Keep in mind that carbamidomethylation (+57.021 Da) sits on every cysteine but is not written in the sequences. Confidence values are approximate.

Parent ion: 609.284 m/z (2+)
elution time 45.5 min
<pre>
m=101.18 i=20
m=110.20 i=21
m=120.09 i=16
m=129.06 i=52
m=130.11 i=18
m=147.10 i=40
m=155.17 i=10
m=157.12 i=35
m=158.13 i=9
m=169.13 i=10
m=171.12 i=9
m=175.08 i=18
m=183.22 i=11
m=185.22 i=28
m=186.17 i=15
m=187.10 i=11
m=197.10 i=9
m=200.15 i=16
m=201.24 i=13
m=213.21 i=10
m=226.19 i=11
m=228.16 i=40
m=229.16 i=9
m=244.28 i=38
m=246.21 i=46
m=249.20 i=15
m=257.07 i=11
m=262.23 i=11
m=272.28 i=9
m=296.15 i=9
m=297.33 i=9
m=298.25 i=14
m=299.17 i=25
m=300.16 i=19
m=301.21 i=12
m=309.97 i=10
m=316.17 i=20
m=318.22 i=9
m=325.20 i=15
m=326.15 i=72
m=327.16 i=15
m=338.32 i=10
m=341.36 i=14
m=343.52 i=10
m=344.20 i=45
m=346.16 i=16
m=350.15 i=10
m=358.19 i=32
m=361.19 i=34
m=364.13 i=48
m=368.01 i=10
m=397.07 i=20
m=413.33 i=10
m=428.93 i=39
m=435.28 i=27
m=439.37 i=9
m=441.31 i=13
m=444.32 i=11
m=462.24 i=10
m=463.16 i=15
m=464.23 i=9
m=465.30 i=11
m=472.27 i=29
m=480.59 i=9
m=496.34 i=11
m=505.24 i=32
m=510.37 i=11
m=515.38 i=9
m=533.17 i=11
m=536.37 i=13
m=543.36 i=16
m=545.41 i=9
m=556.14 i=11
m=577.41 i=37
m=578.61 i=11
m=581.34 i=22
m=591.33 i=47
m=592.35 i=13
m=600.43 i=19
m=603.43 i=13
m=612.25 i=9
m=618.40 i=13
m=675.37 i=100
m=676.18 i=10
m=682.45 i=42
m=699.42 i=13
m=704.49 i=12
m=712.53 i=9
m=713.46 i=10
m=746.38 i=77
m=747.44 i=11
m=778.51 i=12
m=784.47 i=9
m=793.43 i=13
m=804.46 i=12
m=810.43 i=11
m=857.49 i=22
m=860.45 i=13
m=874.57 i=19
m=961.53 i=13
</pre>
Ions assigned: no ion series assigned
Possible identities: unassigned
Precursor neutral mass: 1216.553 Da

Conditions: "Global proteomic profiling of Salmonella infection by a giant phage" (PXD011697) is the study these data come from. Sample details: organism: Salmonella enterica serovar Typhimurium; material: cells; medium: M9CA medium with glucose. Digestion enzyme: trypsin. Note that the instrument was Orbitrap Fusion Lumos. The fragment scans are low resolution (about ±0.5 m/z).